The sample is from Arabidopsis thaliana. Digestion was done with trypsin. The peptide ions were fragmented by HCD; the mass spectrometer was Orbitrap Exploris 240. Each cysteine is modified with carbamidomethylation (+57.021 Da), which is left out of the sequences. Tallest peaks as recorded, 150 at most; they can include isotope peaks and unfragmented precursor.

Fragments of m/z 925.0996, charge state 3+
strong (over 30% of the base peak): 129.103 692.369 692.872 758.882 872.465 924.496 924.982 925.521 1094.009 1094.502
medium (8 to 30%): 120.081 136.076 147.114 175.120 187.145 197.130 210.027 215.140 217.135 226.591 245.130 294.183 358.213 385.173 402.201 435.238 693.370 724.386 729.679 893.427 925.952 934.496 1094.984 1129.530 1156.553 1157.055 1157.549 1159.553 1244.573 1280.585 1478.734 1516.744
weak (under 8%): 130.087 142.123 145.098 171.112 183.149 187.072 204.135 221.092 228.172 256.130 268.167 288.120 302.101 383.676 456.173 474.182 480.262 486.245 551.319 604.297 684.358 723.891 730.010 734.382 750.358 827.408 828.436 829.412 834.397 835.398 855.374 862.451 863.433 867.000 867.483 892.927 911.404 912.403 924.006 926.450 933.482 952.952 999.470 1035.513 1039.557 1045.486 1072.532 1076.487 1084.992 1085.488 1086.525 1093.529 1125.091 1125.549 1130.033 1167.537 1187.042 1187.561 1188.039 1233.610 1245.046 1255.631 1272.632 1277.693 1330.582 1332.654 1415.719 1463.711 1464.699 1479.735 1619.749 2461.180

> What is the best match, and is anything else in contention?
1) ITADDAPGETWHM[Oxidation]VFSHQGEIPYR - 0.95

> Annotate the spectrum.
120.081 F immonium, 136.076 Y immonium, 175.120 y1, 187.145 a2, 197.130 b2-H2O, 215.140 b2, 268.167 b3-H2O, 288.120 internal TAD, 302.101 internal ADD, 385.173 internal PGET, 435.238 y3, 734.382 y6, 862.451 y7, 892.927 y14-H2O^2, 893.427 y14-NH3^2, 1045.486 y17^2, 1084.992 y18-H2O^2, 1085.488 y18-NH3^2, 1086.525 y9, 1094.009 y18^2, 1094.502 y18^2+i, 1129.530 y19^2, 1130.033 y19^2+i, 1187.042 y20^2, 1233.610 y10, 1244.573 y21^2, 1330.582 y23^2, 1332.654 y11, 1415.719 y12-CH4SO

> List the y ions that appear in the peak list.
y1, y3, y6, y7, y9, y10, y11, y17, y18, y19, y20, y21 and y23.

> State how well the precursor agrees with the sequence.
Calc. m/z 925.0940, error +6.0 ppm.

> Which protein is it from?
Ferredoxin--NADP reductase, leaf isozyme 2, chloroplastic (LFNR2, Q8W493), residues 103 to 126; the same sequence is also encoded elsewhere (other genes: 1).